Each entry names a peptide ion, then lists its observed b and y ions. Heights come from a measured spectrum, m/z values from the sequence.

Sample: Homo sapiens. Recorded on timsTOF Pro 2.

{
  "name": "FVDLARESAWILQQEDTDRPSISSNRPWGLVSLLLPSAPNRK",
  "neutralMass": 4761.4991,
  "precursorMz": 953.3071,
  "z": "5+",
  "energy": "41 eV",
  "peak_mz": [385.219, 416.222, 441.761, 514.310, 585.347, 644.838, 672.379, 765.409, 769.432, 882.516, 893.960, 951.473, 989.505, 995.600, 1108.684, 1649.816],
  "ab": [0.748, 0.752, 0.109, 0.569, 0.411, 0.426, 0.456, 0.381, 0.856, 1.000, 0.381, 0.391, 0.193, 0.421, 0.406, 0.045],
  "label": ["y7^2", "b7^2", "y8^2", "y4", "y5", "b11^2", "y6", "b13^2", "y7", "y8", "b15^2", "b16^2", "b9", "y9", "y10", "b28^2"]
}

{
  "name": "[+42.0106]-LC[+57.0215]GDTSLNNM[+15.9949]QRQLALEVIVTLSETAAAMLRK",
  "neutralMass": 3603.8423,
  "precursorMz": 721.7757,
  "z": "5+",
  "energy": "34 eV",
  "peak_mz": [416.298, 431.252, 495.774, 539.290, 547.338, 595.832, 618.376, 646.356, 689.413, 695.890, 752.432, 760.450, 801.966, 861.497, 866.487, 923.029, 990.540, 1077.572, 1157.580, 1190.656, 1291.704, 1390.772],
  "ab": [0.371, 0.465, 1.000, 0.465, 0.606, 0.670, 0.359, 0.982, 0.541, 0.753, 0.553, 0.641, 0.706, 0.529, 0.477, 0.577, 0.259, 0.647, 0.159, 0.182, 0.512, 0.053],
  "label": ["y3", "y8^2", "y9^2", "y10^2", "y4", "y11^2", "y5", "y12^2", "y6", "y13^2", "y14^2", "y7", "y15^2", "y8", "y16^2", "y17^2", "y9", "y10", "b20^2", "y11", "y12", "y13"]
}

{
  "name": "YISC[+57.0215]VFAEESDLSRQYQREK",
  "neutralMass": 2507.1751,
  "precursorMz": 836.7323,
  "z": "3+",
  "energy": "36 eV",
  "peak_mz": [277.155, 364.187, 426.222, 524.217, 623.286, 769.882, 834.403, 869.921, 943.456, 970.434, 992.990, 1073.005, 1094.570, 1116.521, 1117.021, 1173.063],
  "ab": [0.038, 0.322, 0.105, 0.339, 0.080, 0.315, 0.448, 0.353, 0.332, 0.066, 0.395, 0.210, 0.031, 1.000, 0.769, 0.115],
  "label": ["b2", "b3", "y6^2", "b4", "b5", "y12^2", "y13^2", "y14^2", "y15^2", "b8", "y16^2", "y17^2", "y8", "y18^2", "b18^2", "y19^2"]
}

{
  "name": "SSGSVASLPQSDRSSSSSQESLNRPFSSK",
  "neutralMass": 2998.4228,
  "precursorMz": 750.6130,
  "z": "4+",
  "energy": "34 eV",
  "peak_mz": [321.177, 418.193, 489.230, 576.262, 786.399, 835.442, 942.464, 1035.558, 1140.023, 1156.049, 1164.601],
  "ab": [0.353, 0.797, 0.396, 0.241, 0.572, 0.257, 1.000, 0.535, 0.406, 0.519, 0.048],
  "label": ["y3", "b5", "b6", "b7", "b9", "y7", "y17^2", "y9", "b23^2", "y21^2", "y10"]
}

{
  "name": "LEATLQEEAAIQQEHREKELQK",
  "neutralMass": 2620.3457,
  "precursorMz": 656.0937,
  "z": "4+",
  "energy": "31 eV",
  "peak_mz": [243.134, 314.171, 388.255, 415.219, 517.298, 528.303, 534.301, 598.823, 645.393, 656.361, 662.852, 726.881, 774.436, 783.423, 785.404, 818.942, 846.415, 854.460, 914.447, 918.982, 930.537, 983.503, 985.484, 1047.532, 1056.521, 1104.074, 1117.556, 1169.605, 1196.638],
  "ab": [0.638, 0.242, 0.191, 0.320, 0.292, 0.466, 0.334, 0.256, 0.121, 0.138, 0.413, 0.393, 0.166, 0.438, 0.343, 0.562, 0.188, 1.000, 0.185, 0.031, 0.141, 0.590, 0.399, 0.936, 0.275, 0.205, 0.301, 0.301, 0.025],
  "label": ["b2", "b3", "y3", "b4", "y4", "b5", "y8^2", "y9^2", "y5", "b6", "y10^2", "y11^2", "y6", "y12^2", "b7", "y13^2", "b15^2", "y14^2", "b8", "y15^2", "y7", "y16^2", "b9", "y17^2", "b10", "y18^2", "b19^2", "b11", "y9"]
}

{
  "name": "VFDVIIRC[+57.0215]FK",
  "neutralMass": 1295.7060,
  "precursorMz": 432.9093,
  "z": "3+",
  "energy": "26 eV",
  "peak_mz": [294.181, 362.171, 362.202, 418.744, 468.278, 525.792, 599.326, 610.313, 723.397, 836.481, 935.549, 1050.576],
  "ab": [0.342, 0.533, 0.459, 0.463, 1.000, 0.537, 0.654, 0.163, 0.630, 0.463, 0.276, 0.329],
  "label": ["y2", "b3", "y5^2", "y6^2", "y7^2", "y8^2", "y9^2", "y4", "y5", "y6", "y7", "y8"]
}

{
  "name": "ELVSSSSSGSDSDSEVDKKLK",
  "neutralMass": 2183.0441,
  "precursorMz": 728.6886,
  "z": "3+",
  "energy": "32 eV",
  "peak_mz": [243.134, 342.202, 429.234, 603.298, 704.352, 747.868, 791.384, 834.900, 878.416, 921.932, 971.466, 1028.008],
  "ab": [0.450, 0.408, 0.429, 0.158, 0.046, 0.312, 0.450, 0.579, 1.000, 0.667, 0.546, 0.246],
  "label": ["b2", "b3", "b4", "b6", "y13^2", "y14^2", "y15^2", "y16^2", "y17^2", "y18^2", "y19^2", "y20^2"]
}

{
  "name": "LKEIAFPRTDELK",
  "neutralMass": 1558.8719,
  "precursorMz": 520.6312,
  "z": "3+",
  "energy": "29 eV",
  "peak_mz": [242.186, 371.229, 503.272, 538.790, 595.332, 650.848, 659.854, 858.468, 1076.573, 1189.658],
  "ab": [0.561, 0.378, 0.604, 1.000, 0.683, 0.841, 0.878, 0.262, 0.408, 0.055],
  "label": ["b2", "b3", "y8^2", "y9^2", "y10^2", "b11^2", "y11^2", "y7", "y9", "y10"]
}

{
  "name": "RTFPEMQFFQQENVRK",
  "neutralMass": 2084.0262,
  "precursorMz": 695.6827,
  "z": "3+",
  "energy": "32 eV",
  "peak_mz": [402.282, 405.224, 445.713, 451.246, 516.325, 519.247, 592.781, 598.315, 631.320, 645.368, 762.360, 773.426, 785.361, 840.912, 842.383, 890.419, 901.485, 969.968, 1037.487, 1048.553, 1195.622, 1440.673, 1454.721],
  "ab": [0.197, 0.446, 0.214, 0.316, 0.262, 0.367, 0.357, 0.340, 0.333, 0.320, 0.177, 1.000, 0.344, 0.204, 0.299, 0.269, 0.275, 0.418, 0.289, 0.177, 0.211, 0.136, 0.292],
  "label": ["y3", "b3", "b7^2", "y7^2", "y4", "b8^2", "b9^2", "y9^2", "b5", "y5", "b6", "y6", "b12^2", "y13^2", "b13^2", "b7", "y7", "b15^2", "b8", "y8", "y9", "b11", "y11"]
}

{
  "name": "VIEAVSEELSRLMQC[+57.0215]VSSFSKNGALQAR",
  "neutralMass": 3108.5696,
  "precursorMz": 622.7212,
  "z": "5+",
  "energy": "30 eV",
  "peak_mz": [342.202, 546.301, 728.383, 1127.083, 1191.096, 1248.117, 1312.146],
  "ab": [0.622, 0.500, 0.811, 1.000, 0.324, 0.521, 0.757],
  "label": ["b3", "y10^2", "b7", "y20^2", "b21^2", "b22^2", "b24^2"]
}